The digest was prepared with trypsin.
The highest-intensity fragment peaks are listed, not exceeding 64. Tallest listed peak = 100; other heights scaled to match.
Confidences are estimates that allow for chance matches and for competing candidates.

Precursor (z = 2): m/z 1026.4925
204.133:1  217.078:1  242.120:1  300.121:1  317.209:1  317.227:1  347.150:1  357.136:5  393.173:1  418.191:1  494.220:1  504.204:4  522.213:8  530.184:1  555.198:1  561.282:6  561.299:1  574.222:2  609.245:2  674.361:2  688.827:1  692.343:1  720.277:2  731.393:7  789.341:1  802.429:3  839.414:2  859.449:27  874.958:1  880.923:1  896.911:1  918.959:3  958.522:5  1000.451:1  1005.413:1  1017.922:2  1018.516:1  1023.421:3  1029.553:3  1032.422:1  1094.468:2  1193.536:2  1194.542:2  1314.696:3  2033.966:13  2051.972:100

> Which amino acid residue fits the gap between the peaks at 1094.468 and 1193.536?
Observed 99.068, residue mass 99.068, matched to valine (V).

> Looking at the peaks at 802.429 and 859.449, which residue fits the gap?
gap=57.020; residue=glycine (G); residue mass=57.021

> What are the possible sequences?
SQ(deam)SAFSEDGLAVGAGLEDLGK
Posterior probability: 95%

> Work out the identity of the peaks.
p at 2051.972, y(9) at 859.449, b(5) at 522.213, y(7) at 731.393, y(5) at 561.282, y(10) at 958.522, b(4)-H2O at 357.136, b(5)-H2O at 504.204, y(14) at 1314.696, y(11) at 1029.553, y(8) at 802.429, b(10) at 1023.421, b(12) M+1 at 1194.542, b(12) at 1193.536, b(11) at 1094.468, y(6) at 674.361, b(7)-H2O at 720.277, b(6) at 609.245, y(17)(2+) at 839.414, a(5) at 494.220, b(10)-H2O at 1005.413, y(2) at 204.133, int. SAFS at 393.173, b(2) at 217.078